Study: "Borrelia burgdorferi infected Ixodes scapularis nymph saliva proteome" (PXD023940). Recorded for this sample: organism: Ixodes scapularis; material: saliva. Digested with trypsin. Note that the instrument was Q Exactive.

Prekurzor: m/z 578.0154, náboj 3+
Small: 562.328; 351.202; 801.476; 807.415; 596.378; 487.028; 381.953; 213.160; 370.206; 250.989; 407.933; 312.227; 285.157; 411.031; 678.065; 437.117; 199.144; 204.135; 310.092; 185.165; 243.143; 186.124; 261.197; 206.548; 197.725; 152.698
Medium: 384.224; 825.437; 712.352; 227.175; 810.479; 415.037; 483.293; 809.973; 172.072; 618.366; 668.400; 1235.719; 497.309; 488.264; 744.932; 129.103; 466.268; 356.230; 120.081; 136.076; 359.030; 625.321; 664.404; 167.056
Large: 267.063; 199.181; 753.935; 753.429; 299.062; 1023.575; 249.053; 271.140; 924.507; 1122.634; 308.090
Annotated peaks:
- 199.181: a2
- 753.935: y14^2 13C
- 753.429: y14^2
- 1023.575: y9
- 271.140: int(GNV)
- 924.507: y8
- 1122.634: y10
- 384.224: int(LGNV)
- 825.437: y7
- 712.352: y6
- 227.175: b2
- 810.479: y15^2 13C
- 809.973: y15^2
- 172.072: int(GN)
- 618.366: y11^2
- 1235.719: y11
- 497.309: b5
- 488.264: y4
- 129.103: y1-H2O
- 120.081: immonium F
- 625.321: y5
- 351.202: y3
- 213.160: int(VL)
- 312.227: int(VLV)
- 285.157: int(LGN)
- 199.144: int(VV)
- 204.135: y2
- 185.165: int(VL-CO)
- 186.124: y2-H2O
Match: LLGNVLVVVLSHHFGK
Chance of being right: 0.99
Next best: none in contention
PTMs: none
Precursor mass error: +2.8 ppm
Bond coverage: 12 of 15
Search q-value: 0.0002
Observed mass: 1731.024 Da